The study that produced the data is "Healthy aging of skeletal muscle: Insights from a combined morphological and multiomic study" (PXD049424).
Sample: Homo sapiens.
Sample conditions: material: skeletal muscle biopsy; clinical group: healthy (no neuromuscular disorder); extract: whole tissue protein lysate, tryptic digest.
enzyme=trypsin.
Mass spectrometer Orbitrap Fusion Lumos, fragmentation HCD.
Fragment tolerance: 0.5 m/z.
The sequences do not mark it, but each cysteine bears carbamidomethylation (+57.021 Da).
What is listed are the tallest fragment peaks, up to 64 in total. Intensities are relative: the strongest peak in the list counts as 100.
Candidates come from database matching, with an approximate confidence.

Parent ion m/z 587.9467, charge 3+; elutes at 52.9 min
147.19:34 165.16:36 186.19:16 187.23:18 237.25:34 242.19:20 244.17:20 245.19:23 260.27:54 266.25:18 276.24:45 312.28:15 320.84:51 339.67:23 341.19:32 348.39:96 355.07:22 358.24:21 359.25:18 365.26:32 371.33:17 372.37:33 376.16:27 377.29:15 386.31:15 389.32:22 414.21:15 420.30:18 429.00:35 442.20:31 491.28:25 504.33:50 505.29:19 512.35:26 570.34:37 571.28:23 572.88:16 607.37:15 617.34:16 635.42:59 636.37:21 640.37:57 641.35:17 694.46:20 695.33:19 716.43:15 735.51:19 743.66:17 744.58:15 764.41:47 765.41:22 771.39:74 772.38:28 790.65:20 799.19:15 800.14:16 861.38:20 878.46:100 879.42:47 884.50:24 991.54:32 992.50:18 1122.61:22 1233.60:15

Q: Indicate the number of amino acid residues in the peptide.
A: 14 amino acid residues.

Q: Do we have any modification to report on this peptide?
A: No, none to report.

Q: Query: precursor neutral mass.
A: Take the m/z, subtract 1.00728, multiply what remains by 3, and you get 1760.818 Da.

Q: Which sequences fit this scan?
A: FQVHQMLNEMDELK (very strong)

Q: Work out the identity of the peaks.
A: y_1 = 147.19, y_2 = 260.27, y_3 = 389.32, y_4 = 504.33, y_5 = 635.42, y_6 = 764.41, y_7 = 878.46, y_8 = 991.54, y_9 = 1122.61, y_11²⁺ = 694.46, b_2 = 276.24, b_4 = 512.35, b_5 = 640.37, b_5²⁺ = 320.84, b_6 = 771.39, b_6²⁺ = 386.31, b_7 = 884.50, y_2-H2O = 242.19, y_3-H2O = 371.33, y_10-NH3 = 1233.60, b_3-NH3 = 358.24, y_4 iso1 = 505.29, y_5 iso1 = 636.37, b_5 iso1 = 641.35, y_6 iso1 = 765.41, b_6 iso1 = 772.38, y_7 iso1 = 879.42, y_8 iso1 = 992.50

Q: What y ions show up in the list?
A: y1, y2, y3, y4, y5, y6, y7, y8, y9 and y11.